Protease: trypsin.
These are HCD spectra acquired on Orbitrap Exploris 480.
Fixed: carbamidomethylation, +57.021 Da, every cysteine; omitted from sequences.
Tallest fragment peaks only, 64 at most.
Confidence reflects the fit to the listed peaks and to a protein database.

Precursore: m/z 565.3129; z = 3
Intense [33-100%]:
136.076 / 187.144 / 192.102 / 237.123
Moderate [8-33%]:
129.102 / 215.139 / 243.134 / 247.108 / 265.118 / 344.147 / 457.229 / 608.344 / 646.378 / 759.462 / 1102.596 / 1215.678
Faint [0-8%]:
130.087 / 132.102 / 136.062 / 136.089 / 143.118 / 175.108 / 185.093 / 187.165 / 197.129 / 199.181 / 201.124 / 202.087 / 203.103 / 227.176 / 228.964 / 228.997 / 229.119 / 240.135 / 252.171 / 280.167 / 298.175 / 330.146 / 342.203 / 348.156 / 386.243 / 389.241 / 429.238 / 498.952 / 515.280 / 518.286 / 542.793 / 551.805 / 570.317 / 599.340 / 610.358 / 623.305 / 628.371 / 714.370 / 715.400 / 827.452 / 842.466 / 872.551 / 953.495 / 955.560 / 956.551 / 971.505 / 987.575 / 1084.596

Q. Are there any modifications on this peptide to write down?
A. None.

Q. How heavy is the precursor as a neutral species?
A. 1692.917 Da, where the mass equals 3 times (m/z − 1.00728).

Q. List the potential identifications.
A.
1. YTTIIDDILKEKEI | very high

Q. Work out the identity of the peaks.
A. immonium Y (136.076); int(TI-28) (187.144); a2 (237.123); y9 (1102.596); int(TI) (215.139); int(IDD) (344.147); y10 (1215.678); b2 (265.118); y5 (646.378); y10^2 (608.344); y2-18 (243.134); y6 (759.462); b2-18 (247.108); int(IIDD) (457.229); int(II-28) (199.181); b3-18 (348.156); int(TI-18) (197.129); y8 (987.575); y9-18 (1084.596); y9^2 (551.805); int(TT) (203.103); int(KEK) (386.243); y5-18 (628.371); int(II) (227.176); int(TT-18) (185.093); y3 (389.241); y1 (132.102); int(KEKE) (515.280); y4 (518.286); int(ID) (229.119); y10-18^2 (599.340); y9-18^2 (542.793); y7 (872.551); int(ID-28) (201.124); y12^2 (715.400); int(IID) (342.203); int(TT-28) (175.108)

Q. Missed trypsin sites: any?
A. No cut occurred after K10 and K12, so the count is 2.

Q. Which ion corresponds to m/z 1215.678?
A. The ion observed at m/z 1215.678 is y10. It represents the last 10 residues (IDDILKEKEI), charge 1+.

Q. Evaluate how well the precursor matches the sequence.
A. Referenced to the computed m/z of 565.3135, the error is -1.0 ppm.